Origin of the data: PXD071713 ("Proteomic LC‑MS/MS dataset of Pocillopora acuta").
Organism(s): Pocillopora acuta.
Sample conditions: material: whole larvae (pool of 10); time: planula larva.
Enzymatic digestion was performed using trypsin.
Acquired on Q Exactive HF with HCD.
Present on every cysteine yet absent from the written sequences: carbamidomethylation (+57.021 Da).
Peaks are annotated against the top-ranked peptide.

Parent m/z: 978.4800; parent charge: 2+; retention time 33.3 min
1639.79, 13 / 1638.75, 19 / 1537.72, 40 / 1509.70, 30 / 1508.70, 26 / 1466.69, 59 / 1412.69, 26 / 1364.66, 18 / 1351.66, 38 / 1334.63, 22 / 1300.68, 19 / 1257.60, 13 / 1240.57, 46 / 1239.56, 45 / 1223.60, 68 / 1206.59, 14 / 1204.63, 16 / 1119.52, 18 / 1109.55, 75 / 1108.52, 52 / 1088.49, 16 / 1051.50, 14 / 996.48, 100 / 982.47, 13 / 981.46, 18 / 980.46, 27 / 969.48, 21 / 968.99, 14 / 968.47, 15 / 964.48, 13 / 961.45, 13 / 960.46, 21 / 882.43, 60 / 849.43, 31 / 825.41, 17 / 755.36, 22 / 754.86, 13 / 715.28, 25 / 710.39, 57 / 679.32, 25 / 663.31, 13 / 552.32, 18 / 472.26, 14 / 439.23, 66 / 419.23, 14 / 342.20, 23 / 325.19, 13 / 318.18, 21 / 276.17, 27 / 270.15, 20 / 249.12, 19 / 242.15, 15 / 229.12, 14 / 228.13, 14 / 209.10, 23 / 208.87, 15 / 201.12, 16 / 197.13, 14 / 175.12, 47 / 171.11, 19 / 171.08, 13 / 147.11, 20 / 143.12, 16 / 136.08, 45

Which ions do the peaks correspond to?
y1: 175.12
y2: 276.17
y3: 439.23
y4: 552.32
y6: 710.39
y7: 825.41
y8: 882.43
y9: 996.48
y11: 1223.60
y12: 1351.66
y13: 1466.69
y14: 1537.72
b2: 171.11
b3: 318.18
b4: 419.23
y12-NH3: 1334.63
b5-H2O: 472.26
a2: 143.12
p-H2O(2+): 969.48
internal NL: 228.13
internal FT: 249.12
imm(Y): 136.08

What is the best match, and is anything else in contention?
GLFTADQNLNGDSAIYTR (very strong)

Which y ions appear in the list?
y1, y2, y3, y4, y6, y7, y8, y9, y11, y12, y13 and y14.

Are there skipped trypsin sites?
None were missed.